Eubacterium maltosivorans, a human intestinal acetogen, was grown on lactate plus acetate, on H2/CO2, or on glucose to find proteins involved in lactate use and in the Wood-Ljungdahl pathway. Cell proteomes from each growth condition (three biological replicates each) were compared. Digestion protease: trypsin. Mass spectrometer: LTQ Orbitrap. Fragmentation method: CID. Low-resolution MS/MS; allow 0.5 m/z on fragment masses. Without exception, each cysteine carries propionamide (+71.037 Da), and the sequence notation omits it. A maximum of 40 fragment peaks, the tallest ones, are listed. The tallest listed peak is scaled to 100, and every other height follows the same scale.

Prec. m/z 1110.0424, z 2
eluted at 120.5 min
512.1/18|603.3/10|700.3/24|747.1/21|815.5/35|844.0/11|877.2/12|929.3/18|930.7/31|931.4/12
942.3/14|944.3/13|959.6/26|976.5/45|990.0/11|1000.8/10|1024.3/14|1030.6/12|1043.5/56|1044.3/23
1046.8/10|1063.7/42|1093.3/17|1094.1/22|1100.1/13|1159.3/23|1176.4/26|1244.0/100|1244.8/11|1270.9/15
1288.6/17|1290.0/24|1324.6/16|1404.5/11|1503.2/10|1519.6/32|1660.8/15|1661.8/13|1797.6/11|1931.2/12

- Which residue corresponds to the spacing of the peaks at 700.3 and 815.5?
  Gap 115.2: aspartate (D), residue mass 115.0.

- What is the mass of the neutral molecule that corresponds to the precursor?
  2218.070 Da [(m/z − 1.00728) × 2].

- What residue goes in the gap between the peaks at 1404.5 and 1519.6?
  Gap of 115.1 observed, consistent with residue mass 115.0 for aspartate (D).

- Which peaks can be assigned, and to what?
  y_5 = 603.3, y_6 +P = 700.3, y_7 +D = 815.5, y_8 +D = 930.7, y_9 +L = 1043.5, y_11 +SL = 1244.0, y_15 = 1660.8, b_8 = 877.2, b_9 +V = 976.5, b_10 +S = 1063.7, b_11 +L = 1176.4, b_13 +LD = 1404.5, b_14 +D = 1519.6, y_12-18 = 1324.6, y_11 M+1 = 1244.8, y_15 M+1 = 1661.8

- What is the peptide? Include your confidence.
  SDENINGFVSLLDDPDTVIR
P(correct): 0.99

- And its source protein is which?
  Tryptophan--tRNA ligase (trpS, A0A4V1GMD9), residues 202 to 221.

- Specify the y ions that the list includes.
  y5, y6, y7, y8, y9, y11 and y15.